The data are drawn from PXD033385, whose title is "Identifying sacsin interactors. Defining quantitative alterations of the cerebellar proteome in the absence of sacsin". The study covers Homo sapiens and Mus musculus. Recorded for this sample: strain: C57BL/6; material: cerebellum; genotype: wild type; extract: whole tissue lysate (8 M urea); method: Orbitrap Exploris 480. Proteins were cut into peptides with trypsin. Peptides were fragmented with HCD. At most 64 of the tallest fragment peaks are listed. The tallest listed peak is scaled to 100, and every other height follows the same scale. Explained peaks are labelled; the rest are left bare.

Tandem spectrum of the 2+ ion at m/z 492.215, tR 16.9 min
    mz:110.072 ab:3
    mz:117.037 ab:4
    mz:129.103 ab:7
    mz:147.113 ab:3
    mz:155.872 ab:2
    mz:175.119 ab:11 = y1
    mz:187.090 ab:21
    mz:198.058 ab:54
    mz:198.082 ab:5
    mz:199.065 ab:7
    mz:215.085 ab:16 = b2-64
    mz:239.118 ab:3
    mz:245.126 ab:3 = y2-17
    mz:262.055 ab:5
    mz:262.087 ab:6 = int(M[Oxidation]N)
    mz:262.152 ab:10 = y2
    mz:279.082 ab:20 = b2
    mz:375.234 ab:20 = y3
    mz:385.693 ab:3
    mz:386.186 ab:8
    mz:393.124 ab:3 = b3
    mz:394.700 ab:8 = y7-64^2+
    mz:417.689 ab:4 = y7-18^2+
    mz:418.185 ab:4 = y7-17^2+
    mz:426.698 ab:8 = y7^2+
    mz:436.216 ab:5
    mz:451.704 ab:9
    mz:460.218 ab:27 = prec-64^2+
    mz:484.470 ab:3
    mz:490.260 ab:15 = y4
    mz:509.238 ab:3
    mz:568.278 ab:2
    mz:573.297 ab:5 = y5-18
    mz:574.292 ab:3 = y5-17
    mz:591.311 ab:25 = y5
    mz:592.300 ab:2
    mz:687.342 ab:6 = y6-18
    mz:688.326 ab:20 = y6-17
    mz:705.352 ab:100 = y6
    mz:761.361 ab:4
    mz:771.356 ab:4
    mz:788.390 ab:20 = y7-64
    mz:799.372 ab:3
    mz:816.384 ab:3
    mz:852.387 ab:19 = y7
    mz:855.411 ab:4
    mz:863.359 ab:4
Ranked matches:
  MM[Oxidation]NTDLSR (99%)
PTMs: oxidation on M2 | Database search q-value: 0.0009 | Organism: Mus musculus | Observed mass: 982.415 Da